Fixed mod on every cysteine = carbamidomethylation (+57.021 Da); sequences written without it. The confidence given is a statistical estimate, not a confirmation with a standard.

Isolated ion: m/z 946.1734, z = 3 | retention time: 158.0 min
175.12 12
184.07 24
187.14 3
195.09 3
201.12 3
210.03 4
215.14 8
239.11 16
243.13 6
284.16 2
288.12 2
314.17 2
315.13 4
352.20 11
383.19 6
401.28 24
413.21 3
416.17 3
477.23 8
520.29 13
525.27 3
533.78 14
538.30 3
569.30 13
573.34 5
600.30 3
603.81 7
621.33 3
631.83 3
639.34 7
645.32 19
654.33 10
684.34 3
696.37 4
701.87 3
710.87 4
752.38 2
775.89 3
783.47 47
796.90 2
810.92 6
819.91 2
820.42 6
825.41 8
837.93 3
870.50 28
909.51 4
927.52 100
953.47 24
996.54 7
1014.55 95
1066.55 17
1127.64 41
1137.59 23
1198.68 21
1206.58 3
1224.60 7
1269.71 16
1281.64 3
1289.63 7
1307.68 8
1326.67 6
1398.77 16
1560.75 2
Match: THISVTGEQLASTIEAAISGSPLGDLLR
How sure: firm
PTMs: none
Formula: C122H206N34O43
Calculated monoisotopic mass: 2835.4978 Da
Bonds covered: 21 of 27
Protein: Complement C3 isoform X1 (LOC106564830, A0A1S3L7F1)
Ion assignments:
mz,ion
175.12,y(1)
401.28,y(3)
573.34,y(5)
783.47,y(7)
870.50,y(8)
927.52,y(9)
1014.55,y(10)
1127.64,y(11)
1198.68,y(12)
1269.71,y(13)
1398.77,y(14)
239.11,b(2)
352.20,b(3)
538.30,b(5)
639.34,b(6)
696.37,b(7)
825.41,b(8)
413.21,b(8)^2
953.47,b(9)
477.23,b(9)^2
1066.55,b(10)
533.78,b(10)^2
1137.59,b(11)
569.30,b(11)^2
1224.60,b(12)
819.91,b(16)^2
909.51,y(9)-H2O
996.54,y(10)-H2O
520.29,b(5)-H2O
621.33,b(6)-H2O
525.27,b(10)-NH3^2
603.81,b(12)-H2O^2
654.33,b(13)-H2O^2
710.87,b(14)-H2O^2
775.89,b(15)-NH3^2
810.92,b(16)-H2O^2
187.14,internal TI-CO
201.12,internal IS
215.14,internal TI
243.13,internal IE
288.12,internal TGE
314.17,internal IEA
315.13,internal GEQ
383.19,internal PLGD
416.17,internal TGEQ

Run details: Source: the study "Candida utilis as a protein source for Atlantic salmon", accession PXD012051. Organism of origin: Salmo salar. Sample details: material: blood plasma. Protein cleavage by trypsin. What were the spectra measured on? Q Exactive.